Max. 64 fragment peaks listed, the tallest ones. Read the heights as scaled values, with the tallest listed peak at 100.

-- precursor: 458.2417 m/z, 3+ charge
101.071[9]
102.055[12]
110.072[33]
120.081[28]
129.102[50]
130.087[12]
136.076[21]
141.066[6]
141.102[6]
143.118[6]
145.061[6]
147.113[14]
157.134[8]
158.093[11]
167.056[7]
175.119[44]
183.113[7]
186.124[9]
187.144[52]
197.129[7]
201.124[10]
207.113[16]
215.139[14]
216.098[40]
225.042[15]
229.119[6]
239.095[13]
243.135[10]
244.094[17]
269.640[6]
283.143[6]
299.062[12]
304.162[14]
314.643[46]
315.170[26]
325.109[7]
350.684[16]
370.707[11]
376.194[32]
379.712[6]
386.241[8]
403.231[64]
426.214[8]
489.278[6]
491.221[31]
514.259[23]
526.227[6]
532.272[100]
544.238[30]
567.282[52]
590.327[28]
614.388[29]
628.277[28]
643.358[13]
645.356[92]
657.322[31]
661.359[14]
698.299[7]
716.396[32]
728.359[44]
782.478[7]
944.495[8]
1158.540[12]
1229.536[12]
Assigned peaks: y4 532.272 | y5 645.356 | y3 403.231 | y1 175.119 | b7 728.359 | a2 216.098 | y6 716.396 | b6 657.322 | b5 544.238 | y4-H2O 514.259 | b2 244.094 | y2 304.162 | LE-CO internal 215.139 | E immonium 102.055 | y1-NH3 158.093 | DI-CO internal 201.124 | LE internal 243.135 | GK internal 186.124 | DI internal 229.119 | b5-H2O 526.227 | a1 145.061
Call: (+57.02)-DAGKDIALEVER - 35%; else D(+57.02)AGKDIALEVER - 35%; else something else - 30%
Localization is not certain.
Neutral mass: 1371.703 Da

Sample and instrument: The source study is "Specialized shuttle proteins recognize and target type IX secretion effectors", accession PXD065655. Source species: Flavobacterium johnsoniae. The peptides result from digestion with trypsin. Tandem mass spectra were obtained on Q Exactive Plus. Note that fragments of known charge are reported as if singly charged.